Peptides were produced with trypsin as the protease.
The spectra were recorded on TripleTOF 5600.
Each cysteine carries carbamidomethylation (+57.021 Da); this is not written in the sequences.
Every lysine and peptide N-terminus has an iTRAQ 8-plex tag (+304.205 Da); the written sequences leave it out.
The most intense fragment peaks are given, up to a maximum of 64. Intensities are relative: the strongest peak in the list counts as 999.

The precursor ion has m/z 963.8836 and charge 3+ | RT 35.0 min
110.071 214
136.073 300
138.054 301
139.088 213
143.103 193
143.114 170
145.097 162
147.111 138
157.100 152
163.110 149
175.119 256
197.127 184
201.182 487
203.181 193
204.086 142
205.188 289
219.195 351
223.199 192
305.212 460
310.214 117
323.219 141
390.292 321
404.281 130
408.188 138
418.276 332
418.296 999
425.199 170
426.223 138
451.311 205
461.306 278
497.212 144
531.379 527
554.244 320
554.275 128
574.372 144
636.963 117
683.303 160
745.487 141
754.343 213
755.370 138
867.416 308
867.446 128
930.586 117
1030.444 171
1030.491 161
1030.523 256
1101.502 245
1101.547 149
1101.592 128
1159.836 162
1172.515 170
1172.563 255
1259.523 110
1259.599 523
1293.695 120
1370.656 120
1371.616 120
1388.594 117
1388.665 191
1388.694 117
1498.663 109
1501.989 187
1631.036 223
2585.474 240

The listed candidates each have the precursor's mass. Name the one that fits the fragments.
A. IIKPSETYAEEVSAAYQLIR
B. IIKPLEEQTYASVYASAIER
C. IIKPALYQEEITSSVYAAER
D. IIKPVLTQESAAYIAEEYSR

Answer D: IIKPVLTQESAAYIAEEYSR. A count of matched b and y ions gives 3 for A, 3 for B, 3 for C and 13 for D.

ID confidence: secure, 99%
Labelled peaks:
418.296,b1
531.379,b2
1259.599,y11
305.212,tag ion
867.416,y7
136.073,imm(Y)
175.119,y1
1172.563,y10
1101.502,y9
1631.036,b9
754.343,y6
1501.989,b8
1030.491,y8
683.303,y5
408.188,y3-17
1371.616,y12-17
930.586,b12(2+)
310.214,int PVL
1498.663,y13-18